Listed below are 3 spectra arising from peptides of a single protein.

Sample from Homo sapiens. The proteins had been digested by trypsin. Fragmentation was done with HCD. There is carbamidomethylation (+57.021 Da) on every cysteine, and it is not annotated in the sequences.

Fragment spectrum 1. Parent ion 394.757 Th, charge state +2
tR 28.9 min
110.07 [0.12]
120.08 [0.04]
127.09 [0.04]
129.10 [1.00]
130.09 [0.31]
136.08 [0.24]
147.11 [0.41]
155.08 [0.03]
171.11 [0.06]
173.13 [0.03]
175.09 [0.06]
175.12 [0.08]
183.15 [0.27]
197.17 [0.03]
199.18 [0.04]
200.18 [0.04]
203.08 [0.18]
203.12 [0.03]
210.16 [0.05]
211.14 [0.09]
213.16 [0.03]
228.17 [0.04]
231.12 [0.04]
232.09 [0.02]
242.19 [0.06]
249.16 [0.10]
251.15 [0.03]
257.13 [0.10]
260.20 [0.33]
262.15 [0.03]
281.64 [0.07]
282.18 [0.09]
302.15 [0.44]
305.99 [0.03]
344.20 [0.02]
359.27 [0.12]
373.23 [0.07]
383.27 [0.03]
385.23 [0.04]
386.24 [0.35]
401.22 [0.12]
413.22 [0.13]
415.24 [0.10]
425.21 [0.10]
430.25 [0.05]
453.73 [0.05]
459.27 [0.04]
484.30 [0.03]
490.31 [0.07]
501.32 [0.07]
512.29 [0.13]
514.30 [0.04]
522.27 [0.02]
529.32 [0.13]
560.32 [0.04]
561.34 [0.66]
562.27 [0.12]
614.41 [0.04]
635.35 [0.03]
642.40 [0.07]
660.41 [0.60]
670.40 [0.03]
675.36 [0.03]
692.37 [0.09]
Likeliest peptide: KVAMVLK, probability 99%
Identified fragments:
110.07 [0.12] (unassigned)
120.08 [0.04] (unassigned)
127.09 [0.04] (unassigned)
129.10 [1.00] (y1-H2O)
130.09 [0.31] (y1-NH3)
136.08 [0.24] (unassigned)
147.11 [0.41] (y1)
155.08 [0.03] (unassigned)
171.11 [0.06] (int. VA)
173.13 [0.03] (unassigned)
175.09 [0.06] (int. AM-CO)
175.12 [0.08] (unassigned)
183.15 [0.27] (unassigned)
197.17 [0.03] (unassigned)
199.18 [0.04] (unassigned)
200.18 [0.04] (a2)
203.08 [0.18] (int. AM)
203.12 [0.03] (int. MV-CO)
210.16 [0.05] (b2-H2O)
211.14 [0.09] (b2-NH3)
213.16 [0.03] (int. VL)
228.17 [0.04] (b2)
231.12 [0.04] (int. MV)
232.09 [0.02] (unassigned)
242.19 [0.06] (y2-H2O)
249.16 [0.10] (unassigned)
251.15 [0.03] (unassigned)
257.13 [0.10] (unassigned)
260.20 [0.33] (y2)
262.15 [0.03] (unassigned)
281.64 [0.07] (unassigned)
282.18 [0.09] (b3-NH3)
302.15 [0.44] (int. VAM)
305.99 [0.03] (unassigned)
344.20 [0.02] (int. MVL)
359.27 [0.12] (y3)
373.23 [0.07] (unassigned)
383.27 [0.03] (unassigned)
385.23 [0.04] (unassigned)
386.24 [0.35] (precursor-NH3²⁺)
401.22 [0.12] (int. VAMV)
413.22 [0.13] (b4-NH3)
415.24 [0.10] (int. AMVL)
425.21 [0.10] (unassigned)
430.25 [0.05] (b4)
453.73 [0.05] (unassigned)
459.27 [0.04] (unassigned)
484.30 [0.03] (unassigned)
490.31 [0.07] (y4)
501.32 [0.07] (a5)
512.29 [0.13] (b5-NH3)
514.30 [0.04] (unassigned)
522.27 [0.02] (unassigned)
529.32 [0.13] (b5)
560.32 [0.04] (unassigned)
561.34 [0.66] (y5)
562.27 [0.12] (unassigned)
614.41 [0.04] (a6)
635.35 [0.03] (unassigned)
642.40 [0.07] (b6)
660.41 [0.60] (y6)
670.40 [0.03] (unassigned)
675.36 [0.03] (unassigned)
692.37 [0.09] (unassigned)

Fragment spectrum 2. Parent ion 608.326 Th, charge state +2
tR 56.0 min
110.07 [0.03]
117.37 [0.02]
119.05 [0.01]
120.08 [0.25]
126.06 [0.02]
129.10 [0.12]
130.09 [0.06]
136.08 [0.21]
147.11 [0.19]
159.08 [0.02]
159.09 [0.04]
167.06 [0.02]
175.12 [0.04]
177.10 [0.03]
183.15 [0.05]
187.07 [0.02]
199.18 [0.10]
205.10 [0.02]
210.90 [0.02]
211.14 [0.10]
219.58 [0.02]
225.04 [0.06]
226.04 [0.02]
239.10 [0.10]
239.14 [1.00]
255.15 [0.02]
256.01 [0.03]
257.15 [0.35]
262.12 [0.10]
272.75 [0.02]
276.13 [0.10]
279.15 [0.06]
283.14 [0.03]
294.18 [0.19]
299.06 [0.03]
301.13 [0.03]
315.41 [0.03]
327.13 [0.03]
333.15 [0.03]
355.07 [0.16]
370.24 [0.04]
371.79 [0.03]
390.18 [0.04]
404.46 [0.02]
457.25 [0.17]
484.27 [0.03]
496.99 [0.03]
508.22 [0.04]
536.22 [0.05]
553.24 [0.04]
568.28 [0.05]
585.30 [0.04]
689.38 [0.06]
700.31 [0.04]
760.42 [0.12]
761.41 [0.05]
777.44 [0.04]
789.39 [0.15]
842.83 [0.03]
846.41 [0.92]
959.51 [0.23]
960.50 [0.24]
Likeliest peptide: [+42.0106]-TILGGFQYFK, probability 99%
Identified fragments:
110.07 [0.03] (unassigned)
117.37 [0.02] (unassigned)
119.05 [0.01] (unassigned)
120.08 [0.25] (immonium F)
126.06 [0.02] (unassigned)
129.10 [0.12] (y1-H2O)
130.09 [0.06] (y1-NH3)
136.08 [0.21] (immonium Y)
147.11 [0.19] (y1)
159.08 [0.02] (unassigned)
159.09 [0.04] (unassigned)
167.06 [0.02] (unassigned)
175.12 [0.04] (unassigned)
177.10 [0.03] (int. GF-CO)
183.15 [0.05] (unassigned)
187.07 [0.02] (unassigned)
199.18 [0.10] (unassigned)
205.10 [0.02] (int. GF)
210.90 [0.02] (unassigned)
211.14 [0.10] (unassigned)
219.58 [0.02] (unassigned)
225.04 [0.06] (unassigned)
226.04 [0.02] (unassigned)
239.10 [0.10] (unassigned)
239.14 [1.00] (b2-H2O)
255.15 [0.02] (unassigned)
256.01 [0.03] (unassigned)
257.15 [0.35] (b2)
262.12 [0.10] (int. GGF)
272.75 [0.02] (unassigned)
276.13 [0.10] (int. FQ)
279.15 [0.06] (unassigned)
283.14 [0.03] (unassigned)
294.18 [0.19] (y2)
299.06 [0.03] (unassigned)
301.13 [0.03] (unassigned)
315.41 [0.03] (unassigned)
327.13 [0.03] (unassigned)
333.15 [0.03] (int. GFQ)
355.07 [0.16] (unassigned)
370.24 [0.04] (b3)
371.79 [0.03] (unassigned)
390.18 [0.04] (int. GGFQ)
404.46 [0.02] (unassigned)
457.25 [0.17] (y3)
484.27 [0.03] (b5)
496.99 [0.03] (unassigned)
508.22 [0.04] (unassigned)
536.22 [0.05] (unassigned)
553.24 [0.04] (unassigned)
568.28 [0.05] (y4-NH3)
585.30 [0.04] (y4)
689.38 [0.06] (unassigned)
700.31 [0.04] (unassigned)
760.42 [0.12] (unassigned)
761.41 [0.05] (unassigned)
777.44 [0.04] (unassigned)
789.39 [0.15] (y6)
842.83 [0.03] (unassigned)
846.41 [0.92] (y7)
959.51 [0.23] (y8)
960.50 [0.24] (y8 M+1)

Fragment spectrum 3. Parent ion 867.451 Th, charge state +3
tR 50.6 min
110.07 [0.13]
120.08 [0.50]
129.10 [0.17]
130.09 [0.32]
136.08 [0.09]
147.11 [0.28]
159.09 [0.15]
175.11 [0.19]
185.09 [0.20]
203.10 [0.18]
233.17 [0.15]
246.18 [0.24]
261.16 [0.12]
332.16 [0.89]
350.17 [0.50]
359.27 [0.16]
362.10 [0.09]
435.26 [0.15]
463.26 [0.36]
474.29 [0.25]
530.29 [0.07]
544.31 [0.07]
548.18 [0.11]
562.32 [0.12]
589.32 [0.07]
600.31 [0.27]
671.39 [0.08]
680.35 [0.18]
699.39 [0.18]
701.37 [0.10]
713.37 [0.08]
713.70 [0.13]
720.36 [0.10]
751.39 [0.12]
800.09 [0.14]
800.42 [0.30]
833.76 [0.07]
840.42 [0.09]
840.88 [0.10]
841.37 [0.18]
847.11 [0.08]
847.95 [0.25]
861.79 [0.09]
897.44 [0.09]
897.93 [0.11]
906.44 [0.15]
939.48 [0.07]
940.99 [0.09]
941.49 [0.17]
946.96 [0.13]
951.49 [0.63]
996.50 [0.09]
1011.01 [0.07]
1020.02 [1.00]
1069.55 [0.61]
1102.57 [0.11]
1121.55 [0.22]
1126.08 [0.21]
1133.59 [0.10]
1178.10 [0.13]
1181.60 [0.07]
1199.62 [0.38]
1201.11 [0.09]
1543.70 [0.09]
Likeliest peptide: TTFIVHGFRPTGSPPVWMDDLVK, probability 99%
Identified fragments:
110.07 [0.13] (immonium H)
120.08 [0.50] (immonium F)
129.10 [0.17] (y1-H2O)
130.09 [0.32] (y1-NH3)
136.08 [0.09] (unassigned)
147.11 [0.28] (y1)
159.09 [0.15] (immonium W)
175.11 [0.19] (a2)
185.09 [0.20] (b2-H2O)
203.10 [0.18] (b2)
233.17 [0.15] (int. FI-CO)
246.18 [0.24] (y2)
261.16 [0.12] (int. FI)
332.16 [0.89] (b3-H2O)
350.17 [0.50] (b3)
359.27 [0.16] (y3)
362.10 [0.09] (int. MDD)
435.26 [0.15] (a4)
463.26 [0.36] (b4)
474.29 [0.25] (y4)
530.29 [0.07] (b9²⁺)
544.31 [0.07] (b5-H2O)
548.18 [0.11] (int. WMDD)
562.32 [0.12] (b5)
589.32 [0.07] (y5)
600.31 [0.27] (y10²⁺)
671.39 [0.08] (a6)
680.35 [0.18] (unassigned)
699.39 [0.18] (b6)
701.37 [0.10] (b13²⁺)
713.37 [0.08] (unassigned)
713.70 [0.13] (unassigned)
720.36 [0.10] (y6)
751.39 [0.12] (unassigned)
800.09 [0.14] (y21³⁺)
800.42 [0.30] (y21³⁺ M+1)
833.76 [0.07] (y22³⁺)
840.42 [0.09] (unassigned)
840.88 [0.10] (unassigned)
841.37 [0.18] (unassigned)
847.11 [0.08] (unassigned)
847.95 [0.25] (b16²⁺)
861.79 [0.09] (unassigned)
897.44 [0.09] (unassigned)
897.93 [0.11] (unassigned)
906.44 [0.15] (y7)
939.48 [0.07] (unassigned)
940.99 [0.09] (b17²⁺)
941.49 [0.17] (b17²⁺ M+1)
946.96 [0.13] (unassigned)
951.49 [0.63] (y17²⁺)
996.50 [0.09] (unassigned)
1011.01 [0.07] (y18-H2O²⁺)
1020.02 [1.00] (y18²⁺)
1069.55 [0.61] (y19²⁺)
1102.57 [0.11] (y9)
1121.55 [0.22] (b20²⁺)
1126.08 [0.21] (y20²⁺)
1133.59 [0.10] (unassigned)
1178.10 [0.13] (b21²⁺)
1181.60 [0.07] (y10-H2O)
1199.62 [0.38] (y10)
1201.11 [0.09] (unassigned)
1543.70 [0.09] (unassigned)

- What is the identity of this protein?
  Lipase member H (LIPH, Q8WWY8).

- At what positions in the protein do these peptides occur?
  TTFIVHGFRPTGSPPVWMDDLVK (71-93), KVAMVLK (126-132), TILGGFQYFK (236-245).

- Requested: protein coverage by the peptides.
  40 of 451 residues covered (9%).